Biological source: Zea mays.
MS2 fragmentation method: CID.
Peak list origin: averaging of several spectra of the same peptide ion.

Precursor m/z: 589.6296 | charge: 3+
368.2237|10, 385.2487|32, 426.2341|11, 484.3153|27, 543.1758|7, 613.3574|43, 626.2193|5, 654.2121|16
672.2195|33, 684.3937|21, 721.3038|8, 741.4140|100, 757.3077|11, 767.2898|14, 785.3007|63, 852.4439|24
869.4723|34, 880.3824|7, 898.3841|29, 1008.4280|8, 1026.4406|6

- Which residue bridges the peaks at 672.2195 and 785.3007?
  Taking the difference yields 113.0812, in agreement with leucine or isoleucine (L/I), residue mass 113.0841.

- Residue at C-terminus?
  That is arginine (R).

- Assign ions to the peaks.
  y3 +PLR = 385.2487 | y4 +V = 484.3153 | y5 +E = 613.3574 | y6 +A = 684.3937 | y7 +G = 741.4140 | y8 +Q = 869.4723 | b4 = 543.1758 | b5 +E = 672.2195 | b6 +L = 785.3007 | b7 +L = 898.3841 | b8 +Q = 1026.4406 | y3-NH3 = 368.2237 | y8-NH3 = 852.4439 | y8-H2O 2+ = 426.2341 | b5-H2O = 654.2121 | b6-CH4SO = 721.3038 | b6-H2O = 767.2898 | b8-H2O = 1008.4280 | a6 = 757.3077

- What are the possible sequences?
  EEHM[+15.9949]ELLQGAEVPLR
Confidence: almost certain, 99%

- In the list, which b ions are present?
  b4, b5, b6, b7 and b8.

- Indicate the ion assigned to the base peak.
  You are looking at y7 at m/z 741.4140, which corresponds to the last 7 residues (GAEVPLR), charge 1+.